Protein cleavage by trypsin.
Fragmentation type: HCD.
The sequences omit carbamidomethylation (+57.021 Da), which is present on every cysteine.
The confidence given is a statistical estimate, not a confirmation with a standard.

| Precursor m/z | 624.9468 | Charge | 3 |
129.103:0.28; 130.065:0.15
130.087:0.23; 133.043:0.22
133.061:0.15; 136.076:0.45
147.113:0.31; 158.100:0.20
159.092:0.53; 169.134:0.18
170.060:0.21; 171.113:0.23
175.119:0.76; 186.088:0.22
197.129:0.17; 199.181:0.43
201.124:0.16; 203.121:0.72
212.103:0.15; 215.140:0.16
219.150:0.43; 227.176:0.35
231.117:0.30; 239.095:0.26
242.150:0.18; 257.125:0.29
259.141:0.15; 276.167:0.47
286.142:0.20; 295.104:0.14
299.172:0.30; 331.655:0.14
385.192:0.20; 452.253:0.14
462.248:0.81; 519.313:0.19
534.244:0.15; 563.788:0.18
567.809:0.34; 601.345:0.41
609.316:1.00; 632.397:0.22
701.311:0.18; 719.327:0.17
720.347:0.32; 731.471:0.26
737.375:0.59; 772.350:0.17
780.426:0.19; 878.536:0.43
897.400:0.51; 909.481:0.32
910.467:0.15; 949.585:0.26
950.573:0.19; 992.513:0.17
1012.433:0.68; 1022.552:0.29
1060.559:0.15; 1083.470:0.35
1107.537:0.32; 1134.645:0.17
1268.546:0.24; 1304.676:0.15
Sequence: MVATMAGGAADCQFWTR (99%)
Modifications: only the fixed ones | Theoretical neutral mass: 1871.8117 Da | Precursor error: +3.7 ppm | Backbone bonds with an ion: 12 of 16 | Precursor neutral mass: 1871.819 Da
Ions assigned: {"175.119": "y1", "276.167": "y2", "462.248": "y3", "609.316": "y4", "737.375": "y5", "897.400": "y6", "1012.433": "y7", "1083.470": "y8", "1268.546": "y11", "231.117": "b2", "534.244": "b5", "719.327": "b8", "259.141": "y2-NH3", "720.347": "y5-NH3", "385.192": "b4-H2O", "701.311": "b8-H2O", "772.350": "b9-H2O", "203.121": "a2", "171.113": "int. VA", "186.088": "int. AGG", "257.125": "int. AGGA", "133.043": "C(cam) immonium", "159.092": "W immonium"}